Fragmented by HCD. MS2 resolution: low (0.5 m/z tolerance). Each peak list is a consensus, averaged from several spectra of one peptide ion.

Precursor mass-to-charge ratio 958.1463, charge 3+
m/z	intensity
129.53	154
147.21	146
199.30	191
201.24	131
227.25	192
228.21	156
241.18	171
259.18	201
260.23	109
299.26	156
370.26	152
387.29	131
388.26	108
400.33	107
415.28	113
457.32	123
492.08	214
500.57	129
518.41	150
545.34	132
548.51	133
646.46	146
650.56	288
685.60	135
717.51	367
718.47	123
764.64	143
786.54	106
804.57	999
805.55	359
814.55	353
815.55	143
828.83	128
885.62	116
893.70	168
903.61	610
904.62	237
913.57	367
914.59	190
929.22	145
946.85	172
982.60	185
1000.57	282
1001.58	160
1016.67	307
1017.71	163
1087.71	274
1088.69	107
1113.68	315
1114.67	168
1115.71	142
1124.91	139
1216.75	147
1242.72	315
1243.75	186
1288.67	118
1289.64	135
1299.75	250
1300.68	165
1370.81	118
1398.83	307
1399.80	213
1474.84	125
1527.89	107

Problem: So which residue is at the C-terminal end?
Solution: K, lysine.

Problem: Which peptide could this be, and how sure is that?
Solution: RGSVGPMEVSIEGVEEEALVSAQEEIK
Confidence: very strong
Other candidates: none close

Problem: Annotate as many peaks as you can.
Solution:
  804.57 y7
  903.61 y8
  717.51 y6
  913.57 b9
  805.55 y7 isotope
  814.55 b8
  1113.68 b11
  1242.72 b12 or b24 2+
  1398.83 b14
  1016.67 y9
  650.56 b13 2+
  1000.57 b10
  1087.71 y10
  1299.75 b13
  904.62 y8 isotope
  1399.80 b14 isotope
  914.59 b9 isotope
  982.60 b10-H2O
  893.70 b17 2+
  1114.67 b11 isotope
  1300.68 b13 isotope
  1017.71 y9 isotope
  1001.58 b10 isotope
  518.41 y4
  1216.75 y11
  646.46 y5
  147.21 y1
  929.22 b18 2+
  764.64 b15 2+
  815.55 b8 isotope
  685.60 b7
  1474.84 y13
  718.47 y6 isotope
  457.32 b5
  1527.89 b15
  1088.69 y10 isotope
  400.33 b4
  786.54 y7-H2O or a8

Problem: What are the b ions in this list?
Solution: b4, b5, b7, b8, b9, b10, b11, b13, b14, b15, b17 and b18.